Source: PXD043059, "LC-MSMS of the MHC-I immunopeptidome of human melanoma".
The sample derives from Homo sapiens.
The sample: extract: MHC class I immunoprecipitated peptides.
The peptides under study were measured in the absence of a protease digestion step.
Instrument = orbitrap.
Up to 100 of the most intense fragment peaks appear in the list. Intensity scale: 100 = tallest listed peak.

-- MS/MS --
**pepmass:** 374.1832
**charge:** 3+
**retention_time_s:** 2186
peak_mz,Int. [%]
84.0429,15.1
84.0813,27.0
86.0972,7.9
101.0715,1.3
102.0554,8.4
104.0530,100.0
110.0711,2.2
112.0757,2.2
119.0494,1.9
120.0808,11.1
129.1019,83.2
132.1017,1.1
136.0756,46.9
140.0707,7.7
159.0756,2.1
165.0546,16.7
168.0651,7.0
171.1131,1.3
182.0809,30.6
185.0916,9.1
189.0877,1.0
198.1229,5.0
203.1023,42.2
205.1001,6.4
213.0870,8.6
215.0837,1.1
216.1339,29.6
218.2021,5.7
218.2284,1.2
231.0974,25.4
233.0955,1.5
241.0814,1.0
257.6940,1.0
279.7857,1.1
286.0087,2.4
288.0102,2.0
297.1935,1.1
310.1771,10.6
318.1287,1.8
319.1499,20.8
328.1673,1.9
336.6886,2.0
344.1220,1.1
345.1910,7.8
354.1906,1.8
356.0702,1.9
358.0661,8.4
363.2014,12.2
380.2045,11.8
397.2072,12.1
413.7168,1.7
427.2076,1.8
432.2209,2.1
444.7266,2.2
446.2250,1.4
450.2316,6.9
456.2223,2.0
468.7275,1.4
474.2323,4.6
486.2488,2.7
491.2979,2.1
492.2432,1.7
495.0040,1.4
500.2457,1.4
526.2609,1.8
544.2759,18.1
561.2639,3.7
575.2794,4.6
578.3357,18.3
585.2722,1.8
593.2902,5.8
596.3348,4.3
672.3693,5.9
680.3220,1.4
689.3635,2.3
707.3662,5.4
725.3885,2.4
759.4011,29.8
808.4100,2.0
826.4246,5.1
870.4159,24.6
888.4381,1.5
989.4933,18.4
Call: MTESKFSKY
Conf.: very high, 99%
Alternative assignments: none in contention
Mods: none
Share of listed intensity explained: 50%
Cleavages seen: 8 of 8
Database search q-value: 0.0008
Protein: U2 snRNP-associated SURP motif-containing protein (U2SURP, O15042)
Taxon: Homo sapiens
Order not shown by the fragments: none
Fragment matches:
182.0809: y1 +Y
310.1771: y2 +K
397.2072: y3 +S
544.2759: y4 +F
672.3693: y5 +K
336.6886: y5 2+
759.4011: y6 +S
380.2045: y6 2+
888.4381: y7 +E
444.7266: y7 2+
989.4933: y8 +T
233.0955: b2 +MT
526.2609: y4-H2O
486.2488: y8-H2O 2+
215.0837: b2-H2O
205.1001: a2
318.1287: internal TES
345.1910: internal SKF-H2O
363.2014: internal SKF
446.2250: internal TESK
450.2316: internal SKFS
491.2979: internal KFSK
492.2432: internal ESKF
84.0429: imm E-H2O
84.0813: imm K-NH3
102.0554: imm E
104.0530: imm M
120.0808: imm F
136.0756: imm Y